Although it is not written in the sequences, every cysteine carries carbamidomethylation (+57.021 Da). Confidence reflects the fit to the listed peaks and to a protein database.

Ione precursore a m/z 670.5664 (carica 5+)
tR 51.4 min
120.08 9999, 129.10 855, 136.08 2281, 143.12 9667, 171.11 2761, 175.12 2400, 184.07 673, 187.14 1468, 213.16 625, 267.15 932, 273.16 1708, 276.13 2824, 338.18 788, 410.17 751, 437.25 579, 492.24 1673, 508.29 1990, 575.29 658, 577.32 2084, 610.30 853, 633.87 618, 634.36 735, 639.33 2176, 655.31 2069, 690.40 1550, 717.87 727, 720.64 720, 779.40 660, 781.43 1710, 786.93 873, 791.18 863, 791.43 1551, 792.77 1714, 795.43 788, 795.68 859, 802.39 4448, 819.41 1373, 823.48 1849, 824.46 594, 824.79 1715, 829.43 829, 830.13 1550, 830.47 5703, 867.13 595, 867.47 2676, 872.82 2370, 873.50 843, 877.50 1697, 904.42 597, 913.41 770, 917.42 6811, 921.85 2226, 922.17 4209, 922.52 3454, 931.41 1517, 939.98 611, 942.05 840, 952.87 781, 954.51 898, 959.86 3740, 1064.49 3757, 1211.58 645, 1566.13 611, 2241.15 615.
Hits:
- GIGSGVNFQLNNQHKFNILILYSTTRKER picked at isotope +1 - fairly confident
Mods: none
Calculated mass: 3346.7898 Da
Share of listed intensity explained: 42%
Taxon: Homo sapiens
Neutral mass: 3347.796 Da (M+1 peak)
Stretches of unproven order: G1-I2, G3-V6, L10-I18, L21-Y22, S23-E28
Peak identities:
120.08 immonium F
136.08 immonium Y
143.12 a2
171.11 b2
175.12 y1
577.32 y9 2+
633.87 y10 2+
690.40 y11 2+
824.46 b22 3+
824.79 b22 3+ iso1
830.13 y20 3+
830.47 y20 3+ iso1
872.82 y21 3+
877.50 y7
921.85 y22 3+
959.86 y23 3+

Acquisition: The sample was taken from Homo sapiens. Ions fragmented via HCD.